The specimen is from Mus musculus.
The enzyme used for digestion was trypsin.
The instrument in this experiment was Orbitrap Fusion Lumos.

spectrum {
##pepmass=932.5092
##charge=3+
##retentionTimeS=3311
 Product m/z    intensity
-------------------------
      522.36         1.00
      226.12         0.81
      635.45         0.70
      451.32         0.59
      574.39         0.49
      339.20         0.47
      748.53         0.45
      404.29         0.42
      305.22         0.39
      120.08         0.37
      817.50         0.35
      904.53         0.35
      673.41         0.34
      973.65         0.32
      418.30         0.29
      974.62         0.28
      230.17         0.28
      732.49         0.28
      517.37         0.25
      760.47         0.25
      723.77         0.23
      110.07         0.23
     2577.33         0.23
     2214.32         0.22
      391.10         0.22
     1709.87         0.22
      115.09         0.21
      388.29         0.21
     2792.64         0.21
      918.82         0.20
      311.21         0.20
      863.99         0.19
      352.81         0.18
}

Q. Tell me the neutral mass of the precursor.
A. The calculation (m/z − 1.00728) × 3 returns 2794.506 Da.

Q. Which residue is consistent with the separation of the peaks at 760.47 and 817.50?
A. Gap: 57.03 | Match: glycine (G) | Residue mass: 57.02

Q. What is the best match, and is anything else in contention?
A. (tmtpro)-VLGWGSAC(cam)DDDTQLPQILAK(tmtpro)
Assignment confidence: 99%

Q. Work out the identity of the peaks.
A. int PQ at 226.12, intact tag at 305.22, int QLP at 339.20, b1 at 404.29, y1 at 451.32, b2 at 517.37, y2 at 522.36, b3 at 574.39, y3 at 635.45, y4 at 748.53, b4 at 760.47, b5 at 817.50, b6 at 904.53, y6 at 973.65

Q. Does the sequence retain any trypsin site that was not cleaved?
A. None were missed.

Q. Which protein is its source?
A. Diacylglycerol kinase delta (Dgkd, E9PUQ8), residues 415 to 434.